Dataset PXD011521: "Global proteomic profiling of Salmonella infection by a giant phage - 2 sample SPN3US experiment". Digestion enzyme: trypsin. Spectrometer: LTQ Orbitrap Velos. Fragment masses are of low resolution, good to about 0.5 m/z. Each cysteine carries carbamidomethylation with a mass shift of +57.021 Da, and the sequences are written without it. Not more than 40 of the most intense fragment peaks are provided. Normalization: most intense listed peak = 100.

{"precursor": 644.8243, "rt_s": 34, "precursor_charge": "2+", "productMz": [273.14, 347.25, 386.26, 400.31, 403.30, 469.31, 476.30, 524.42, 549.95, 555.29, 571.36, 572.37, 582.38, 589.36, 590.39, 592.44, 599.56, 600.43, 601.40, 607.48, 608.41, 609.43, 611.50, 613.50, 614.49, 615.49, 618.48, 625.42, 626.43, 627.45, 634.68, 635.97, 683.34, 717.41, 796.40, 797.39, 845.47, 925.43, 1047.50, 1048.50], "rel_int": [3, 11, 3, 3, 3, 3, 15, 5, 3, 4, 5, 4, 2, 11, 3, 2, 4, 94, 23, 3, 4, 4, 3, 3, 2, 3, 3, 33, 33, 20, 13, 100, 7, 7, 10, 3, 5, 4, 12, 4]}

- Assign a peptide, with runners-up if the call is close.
  1) QISDQQLETAR (confidence 99%)

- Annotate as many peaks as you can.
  [(347.25, "y3"), (476.30, "y4"), (524.42, "y9++"), (555.29, "b5-NH3"), (571.36, "y5-H2O"), (589.36, "y5"), (590.39, "y5 isotope"), (635.97, "p-H2O++"), (683.34, "b6-NH3"), (717.41, "y6"), (796.40, "b7-NH3"), (797.39, "b7-NH3 isotope"), (845.47, "y7"), (925.43, "b8-NH3"), (1047.50, "y9"), (1048.50, "y9 isotope")]

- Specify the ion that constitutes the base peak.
  That peak, m/z 635.97, is p-H2O++: the whole peptide after loss of water.

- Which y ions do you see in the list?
  y3, y4, y5, y6, y7 and y9.